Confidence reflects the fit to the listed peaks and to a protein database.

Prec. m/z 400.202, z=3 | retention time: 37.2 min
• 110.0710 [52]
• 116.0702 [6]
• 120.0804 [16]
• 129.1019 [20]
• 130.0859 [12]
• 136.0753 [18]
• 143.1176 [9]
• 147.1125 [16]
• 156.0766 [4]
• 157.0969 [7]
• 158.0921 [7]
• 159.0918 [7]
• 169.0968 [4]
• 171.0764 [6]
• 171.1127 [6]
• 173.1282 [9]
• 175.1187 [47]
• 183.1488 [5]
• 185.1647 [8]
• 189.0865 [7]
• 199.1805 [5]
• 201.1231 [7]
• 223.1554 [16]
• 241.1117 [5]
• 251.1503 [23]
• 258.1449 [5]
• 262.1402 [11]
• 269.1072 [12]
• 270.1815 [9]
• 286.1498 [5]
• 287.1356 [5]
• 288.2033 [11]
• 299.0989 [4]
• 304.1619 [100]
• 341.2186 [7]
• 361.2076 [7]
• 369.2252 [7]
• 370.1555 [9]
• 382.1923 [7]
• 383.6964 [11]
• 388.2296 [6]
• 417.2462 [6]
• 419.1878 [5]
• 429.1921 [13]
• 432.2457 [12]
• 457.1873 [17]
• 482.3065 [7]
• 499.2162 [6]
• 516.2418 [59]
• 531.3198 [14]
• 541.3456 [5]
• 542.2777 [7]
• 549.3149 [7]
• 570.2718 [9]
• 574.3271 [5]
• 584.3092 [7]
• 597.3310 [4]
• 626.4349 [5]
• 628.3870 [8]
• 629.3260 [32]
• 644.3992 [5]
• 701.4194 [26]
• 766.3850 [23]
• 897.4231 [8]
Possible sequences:
- ISTMHLPDER (0.99)
PTMs: none; Chemical formula: C50H83N15O17S; Explained intensity: 60%; Protein: Insulin-like growth factor-binding protein 2 (IGFBP2, A0A6J2CXW3); Species: Zalophus californianus
Explained peaks: 110.07 is imm. H | 158.09 is y1-NH3 | 171.08 is internal ST-H2O | 173.13 is a2 | 175.12 is y1 | 189.09 is internal ST | 201.12 is b2 | 223.16 is internal HL-CO | 241.11 is internal MH-CO | 251.15 is internal HL | 269.11 is internal MH | 286.15 is y2-H2O | 287.14 is y2-NH3 | 304.16 is y2 | 370.16 is internal TMH | 382.19 is internal MHL | 383.70 is y6 2+ | 419.19 is y3 | 457.19 is internal STMH | 499.22 is y4-NH3 | 516.24 is y4 | 542.28 is a5 | 570.27 is b5 | 629.33 is y5 | 766.39 is y6 | 897.42 is y7
Likely interfering peptide: VGLVAVDK (2+), giving 147.11 is y1 | 157.10 is b2 | 262.14 is y2 | 270.18 is b3 | 361.21 is y3 | 432.25 is y4 | 644.40 is y6 | 701.42 is y7

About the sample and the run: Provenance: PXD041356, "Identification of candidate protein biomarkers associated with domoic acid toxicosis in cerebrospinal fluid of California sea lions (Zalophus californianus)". This one is from Zalophus californianus. Experimental condition: material: cerebrospinal fluid; setting: stranded animals in rehabilitation, collected post-mortem. The proteins were cleaved with trypsin. MS used: Orbitrap Fusion Lumos.